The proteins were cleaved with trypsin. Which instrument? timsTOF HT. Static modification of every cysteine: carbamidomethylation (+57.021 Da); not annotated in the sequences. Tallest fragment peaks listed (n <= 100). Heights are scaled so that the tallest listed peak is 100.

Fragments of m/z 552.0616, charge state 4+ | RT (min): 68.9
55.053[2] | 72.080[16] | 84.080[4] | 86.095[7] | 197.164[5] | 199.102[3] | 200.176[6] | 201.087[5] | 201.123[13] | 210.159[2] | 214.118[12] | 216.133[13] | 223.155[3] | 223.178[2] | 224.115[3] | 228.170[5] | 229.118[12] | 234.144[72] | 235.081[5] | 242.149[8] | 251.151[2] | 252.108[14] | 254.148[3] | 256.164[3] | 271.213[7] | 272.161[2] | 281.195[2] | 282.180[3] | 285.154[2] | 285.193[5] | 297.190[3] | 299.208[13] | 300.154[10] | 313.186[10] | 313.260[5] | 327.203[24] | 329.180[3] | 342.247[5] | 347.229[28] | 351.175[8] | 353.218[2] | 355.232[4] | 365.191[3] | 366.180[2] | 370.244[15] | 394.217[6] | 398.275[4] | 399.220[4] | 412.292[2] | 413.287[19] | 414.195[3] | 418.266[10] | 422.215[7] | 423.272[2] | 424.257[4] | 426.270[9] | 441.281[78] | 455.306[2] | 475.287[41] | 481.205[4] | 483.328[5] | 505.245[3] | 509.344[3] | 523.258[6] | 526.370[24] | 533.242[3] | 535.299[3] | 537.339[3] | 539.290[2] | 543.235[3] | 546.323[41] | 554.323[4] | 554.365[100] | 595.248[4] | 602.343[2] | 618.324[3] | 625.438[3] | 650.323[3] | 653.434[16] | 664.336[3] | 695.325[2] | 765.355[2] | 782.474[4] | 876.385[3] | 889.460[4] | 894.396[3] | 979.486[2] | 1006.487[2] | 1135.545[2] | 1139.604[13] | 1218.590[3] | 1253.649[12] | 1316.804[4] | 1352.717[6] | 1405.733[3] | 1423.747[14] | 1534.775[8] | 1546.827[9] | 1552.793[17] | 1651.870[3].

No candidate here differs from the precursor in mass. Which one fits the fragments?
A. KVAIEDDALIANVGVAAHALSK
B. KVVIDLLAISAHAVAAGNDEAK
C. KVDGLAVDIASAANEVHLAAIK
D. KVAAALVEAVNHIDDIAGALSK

Answer: D
Series b and y, matched ions: 8 for A, 3 for B, 2 for C and 21 for D.

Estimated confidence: high, 99%
Labelled peaks:
* 554.365 = b6
* 441.281 = b5
* 234.144 = y2
* 546.323 = y6
* 475.287 = y5
* 347.229 = y3
* 327.203 = internal AAAL
* 526.370 = a6
* 413.287 = a5
* 1552.793 = y15
* 72.080 = imm V
* 653.434 = b7
* 370.244 = b4
* 1423.747 = y14
* 252.108 = internal NH
* 201.123 = y4-NH3(2+)
* 216.133 = y2-H2O
* 299.208 = b3
* 1139.604 = y11
* 214.118 = internal VN
* 229.118 = internal VE
* 1253.649 = y12
* 313.186 = internal VAAA
* 300.154 = internal VEA
* 418.266 = y4
* 1546.827 = b15
* 242.149 = internal VAA
* 1534.775 = y15-H2O
* 351.175 = internal VNH
* 86.095 = imm L/I
* 271.213 = a3
* 422.215 = internal AVNH
* 1352.717 = y13
* 200.176 = a2
* 342.247 = a4
* 201.087 = internal EA
* 228.170 = b2
* 424.257 = b5-NH3
* 782.474 = b8
* 84.080 = imm K-NH3
* 889.460 = y9
* 355.232 = internal AALV
* 481.205 = internal HIDD
* 399.220 = internal VEAV
* 618.324 = y12-H2O(2+)
* 256.164 = internal AAL
* 254.148 = internal ALS-H2O
* 365.191 = internal NHI
* 224.115 = internal NH-CO
* 414.195 = internal EAVN
* 223.155 = internal HI-CO
* 537.339 = b6-NH3
* 1651.870 = y16
* 329.180 = internal GALS
* 1405.733 = y14-H2O
* 625.438 = a7
* 282.180 = b3-NH3
* 281.195 = b3-H2O
* 353.218 = b4-NH3
* 602.343 = b12(2+)
* 210.159 = b2-H2O
* 423.272 = b5-H2O
* 285.154 = internal AVN
* 251.151 = internal HI
* 272.161 = internal ALS
* 366.180 = internal HID